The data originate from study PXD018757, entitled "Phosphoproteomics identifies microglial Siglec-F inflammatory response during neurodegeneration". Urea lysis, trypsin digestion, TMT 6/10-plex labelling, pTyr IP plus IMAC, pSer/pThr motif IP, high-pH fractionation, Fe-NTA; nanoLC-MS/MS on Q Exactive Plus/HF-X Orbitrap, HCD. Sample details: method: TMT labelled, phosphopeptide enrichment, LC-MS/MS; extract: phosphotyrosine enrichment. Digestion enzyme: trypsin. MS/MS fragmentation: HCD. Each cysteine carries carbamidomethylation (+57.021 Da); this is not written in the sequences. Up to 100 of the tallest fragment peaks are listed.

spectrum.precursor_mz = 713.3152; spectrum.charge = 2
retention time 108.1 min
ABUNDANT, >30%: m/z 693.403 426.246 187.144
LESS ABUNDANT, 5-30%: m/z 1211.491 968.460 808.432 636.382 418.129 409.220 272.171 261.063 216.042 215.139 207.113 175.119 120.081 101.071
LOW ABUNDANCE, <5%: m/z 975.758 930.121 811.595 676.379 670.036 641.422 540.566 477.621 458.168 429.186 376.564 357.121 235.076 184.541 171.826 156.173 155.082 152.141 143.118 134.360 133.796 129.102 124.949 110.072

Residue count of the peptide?
12 amino acid residues.

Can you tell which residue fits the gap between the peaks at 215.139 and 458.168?
The residue matching the gap of 243.029 is tyrosine (Y) with phosphorylation, residue mass 243.030.

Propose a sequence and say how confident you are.
1) TLY(ph)CDGPLPGPR (prob. 99%)

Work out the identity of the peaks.
155.082 [internal-GP] | 175.119 [y1] | 187.144 [a2] | 215.139 [b2] | 216.042 [immonium Y(ph)] | 272.171 [y2] | 357.121 [internal-LY(ph)] | 409.220 [y4-NH3] | 426.246 [y4] | 458.168 [b3] | 636.382 [y6] | 676.379 [y7-NH3] | 693.403 [y7] | 808.432 [y8] | 968.460 [y9] | 1211.491 [y10]

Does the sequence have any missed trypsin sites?
None were missed.